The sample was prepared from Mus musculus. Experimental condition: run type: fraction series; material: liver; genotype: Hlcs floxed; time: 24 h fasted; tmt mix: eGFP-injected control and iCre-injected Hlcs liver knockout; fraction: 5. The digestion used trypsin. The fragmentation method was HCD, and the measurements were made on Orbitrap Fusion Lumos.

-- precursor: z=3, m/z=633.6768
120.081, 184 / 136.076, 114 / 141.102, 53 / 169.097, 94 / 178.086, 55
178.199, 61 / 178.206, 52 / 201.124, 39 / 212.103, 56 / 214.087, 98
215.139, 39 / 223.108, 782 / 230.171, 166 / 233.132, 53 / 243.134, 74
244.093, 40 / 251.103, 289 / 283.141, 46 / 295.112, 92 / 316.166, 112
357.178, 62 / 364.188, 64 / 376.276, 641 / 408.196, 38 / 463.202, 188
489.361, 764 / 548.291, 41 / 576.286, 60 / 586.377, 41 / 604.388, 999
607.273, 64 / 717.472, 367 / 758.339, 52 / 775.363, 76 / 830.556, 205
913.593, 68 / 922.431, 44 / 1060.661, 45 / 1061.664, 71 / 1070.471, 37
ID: SYLENPAFM(ox)LLDLK(tmt), confident
PTMs: oxidation on M9 and a TMT 6/10/11-plex tag on K14 | Chemical formula: C85[13C]4H140N17[15N]O25S | Precursor mass error: +1.2 ppm | Bond coverage: 10 of 13 | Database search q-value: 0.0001
Interpreted peaks: 604.39 [y3], 223.11 [a2], 489.36 [y2], 376.28 [y1], 717.47 [y4], 251.10 [b2], 830.56 [y5], 463.20 [int. PAFM(ox)], 120.08 [imm. F], 230.17 [cleaved tag], 136.08 [imm. Y], 316.17 [int. PAF], 169.10 [int. PA], 295.11 [int. FM(ox)], 775.36 [b7], 243.13 [int. LE], 913.59 [y6-CH4SO], 607.27 [b5], 364.19 [b3], 357.18 [int. LEN], 576.29 [int. PAFM(ox)L], 212.10 [int. NP], 141.10 [int. PA-CO], 758.34 [b7-NH3], 283.14 [int. NPA], 1060.66 [y7-CH4SO], 922.43 [b8], 586.38 [y3-H2O], 244.09 [int. EN], 215.14 [int. LE-CO], 408.20 [int. FM(ox)L]